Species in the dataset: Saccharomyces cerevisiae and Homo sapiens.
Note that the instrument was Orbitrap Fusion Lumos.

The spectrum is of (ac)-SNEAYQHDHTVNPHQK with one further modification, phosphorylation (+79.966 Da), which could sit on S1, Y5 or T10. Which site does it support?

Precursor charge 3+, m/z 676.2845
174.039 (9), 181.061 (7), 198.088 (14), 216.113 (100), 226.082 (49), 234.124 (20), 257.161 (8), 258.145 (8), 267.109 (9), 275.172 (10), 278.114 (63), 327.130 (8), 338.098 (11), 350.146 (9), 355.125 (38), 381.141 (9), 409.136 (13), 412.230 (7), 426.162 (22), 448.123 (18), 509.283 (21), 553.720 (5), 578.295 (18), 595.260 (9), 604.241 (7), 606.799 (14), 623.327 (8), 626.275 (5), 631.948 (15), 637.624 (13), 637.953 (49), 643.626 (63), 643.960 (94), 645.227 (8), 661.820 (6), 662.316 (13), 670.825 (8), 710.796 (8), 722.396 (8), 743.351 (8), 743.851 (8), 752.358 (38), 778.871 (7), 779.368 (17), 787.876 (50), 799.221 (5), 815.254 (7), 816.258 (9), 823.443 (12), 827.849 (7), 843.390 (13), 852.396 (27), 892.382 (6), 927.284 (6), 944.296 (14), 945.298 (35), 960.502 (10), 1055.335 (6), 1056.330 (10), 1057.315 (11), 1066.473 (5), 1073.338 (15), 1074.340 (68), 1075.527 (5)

Looking at y(12)²⁺ at 752.358, y(13)²⁺ at 787.876 and y(14)²⁺ at 852.396, the match is with S1, not with Y5. There is a fit between y(12)²⁺ at 752.358, y(13)²⁺ at 787.876 and y(14)²⁺ at 852.396 and S1, and none between y(12)²⁺ at 752.358, y(13)²⁺ at 787.876 and y(14)²⁺ at 852.396 and T10. The modification is assigned to S1: (ac)-S(ph)NEAYQHDHTVNPHQK.

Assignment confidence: firm, 99%
Peak identities: 275.172 -> y(2) | 412.230 -> y(3) | 509.283 -> y(4) | 623.327 -> y(5) | 722.396 -> y(6) | 823.443 -> y(7) | 960.502 -> y(8) | 1075.527 -> y(9) | 606.799 -> y(10)²⁺ | 670.825 -> y(11)²⁺ | 752.358 -> y(12)²⁺ | 787.876 -> y(13)²⁺ | 852.396 -> y(14)²⁺ | 815.254 -> b(6) | 257.161 -> y(2)-H2O | 258.145 -> y(2)-NH3 | 661.820 -> y(11)-H2O²⁺ | 662.316 -> y(11)-NH3²⁺ | 743.351 -> y(12)-H2O²⁺ | 743.851 -> y(12)-NH3²⁺ | 778.871 -> y(13)-H2O²⁺ | 779.368 -> y(13)-NH3²⁺ | 843.390 -> y(14)-H2O²⁺ | 226.082 -> b(2)-H3PO4 | 355.125 -> b(3)-H3PO4 | 426.162 -> b(4)-H3PO4 | 553.720 -> b(9)-H3PO4²⁺ | 604.241 -> b(10)-H3PO4²⁺ | 710.796 -> b(12)-H3PO4²⁺ | 827.849 -> b(14)-H3PO4²⁺ | 643.626 -> precursor-H3PO4³⁺ | 643.960 -> precursor-H3PO4³⁺+i